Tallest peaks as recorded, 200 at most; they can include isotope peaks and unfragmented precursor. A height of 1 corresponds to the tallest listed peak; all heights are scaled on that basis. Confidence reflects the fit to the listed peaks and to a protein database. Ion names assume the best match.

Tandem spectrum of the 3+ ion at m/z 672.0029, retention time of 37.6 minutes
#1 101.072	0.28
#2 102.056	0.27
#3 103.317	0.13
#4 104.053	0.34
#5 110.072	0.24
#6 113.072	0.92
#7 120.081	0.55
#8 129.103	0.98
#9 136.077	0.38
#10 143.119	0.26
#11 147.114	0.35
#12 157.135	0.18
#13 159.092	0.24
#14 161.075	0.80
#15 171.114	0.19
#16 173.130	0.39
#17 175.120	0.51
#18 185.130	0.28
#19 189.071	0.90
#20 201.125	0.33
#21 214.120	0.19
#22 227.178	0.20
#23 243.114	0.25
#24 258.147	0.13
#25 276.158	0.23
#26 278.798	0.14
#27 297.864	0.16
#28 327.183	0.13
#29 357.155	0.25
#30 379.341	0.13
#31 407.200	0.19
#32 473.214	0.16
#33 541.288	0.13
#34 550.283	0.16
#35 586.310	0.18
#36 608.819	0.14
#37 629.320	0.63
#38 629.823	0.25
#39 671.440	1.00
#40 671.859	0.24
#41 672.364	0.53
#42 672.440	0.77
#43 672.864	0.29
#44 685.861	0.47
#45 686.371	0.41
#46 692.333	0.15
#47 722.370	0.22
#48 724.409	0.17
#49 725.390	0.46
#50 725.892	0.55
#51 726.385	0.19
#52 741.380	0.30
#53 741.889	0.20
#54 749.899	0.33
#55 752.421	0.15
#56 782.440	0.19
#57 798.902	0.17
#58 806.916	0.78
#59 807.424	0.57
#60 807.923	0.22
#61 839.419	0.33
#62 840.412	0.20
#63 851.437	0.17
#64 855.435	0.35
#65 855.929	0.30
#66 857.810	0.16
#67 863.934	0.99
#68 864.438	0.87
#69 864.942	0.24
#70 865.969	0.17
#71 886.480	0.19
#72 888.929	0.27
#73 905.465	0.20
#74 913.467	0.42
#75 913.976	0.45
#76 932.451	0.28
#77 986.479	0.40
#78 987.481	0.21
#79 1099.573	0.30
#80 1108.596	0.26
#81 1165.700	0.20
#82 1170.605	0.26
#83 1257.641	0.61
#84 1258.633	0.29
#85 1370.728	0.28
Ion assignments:
  147.11 y1
  276.16 y2
  407.20 y3
  692.33 y5
  839.42 y6
  986.48 y7
  1099.57 y8
  550.28 y8++
  1170.61 y9
  1257.64 y10
  629.32 y10++
  1370.73 y11
  685.86 y11++
  749.90 y12++
  806.92 y13++
  863.93 y14++
  913.47 y15++
  189.07 b2
  129.10 y1-H2O
  258.15 y2-H2O
  541.29 y8-H2O++
  741.38 y12-NH3++
  855.44 y14-NH3++
  161.08 a2
  157.14 AL-CO internal
  173.13 LS-CO internal
  185.13 AL internal
  201.13 LS internal
  214.12 VN internal
  357.16 NNQ internal
  101.07 imm. Q
  102.06 imm. E
  104.05 imm. M
  120.08 imm. F
  629.82 y10++ M+1
  807.42 y13++ M+1
  807.92 y13++ M+2
  855.93 y14-NH3++ M+1
  864.44 y14++ M+1
  864.94 y14++ M+2
  913.98 y15++ M+1
  987.48 y7 M+1
Ranking:
- GMVNNQLSALFFREMEK (very strong)
Theoretical neutral mass: 2012.9812 Da
Precursor mass error: +2.8 ppm
Intensity explained: 58%
Order not fixed by the main ion series: G1-M2, R13-E14

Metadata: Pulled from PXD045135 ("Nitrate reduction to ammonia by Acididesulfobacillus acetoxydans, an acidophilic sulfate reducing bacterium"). Sample from Acididesulfobacillus acetoxydans. Conditions of this sample: strain: DSM 29876; material: cells; medium: anoxic basal medium with glycerol and yeast extract; time: mid-exponential phase; treatment: nitrate as electron acceptor (20 mM nitrate). Digested with trypsin. Acquisition details: instrument Orbitrap Exploris 480, fragmentation HCD.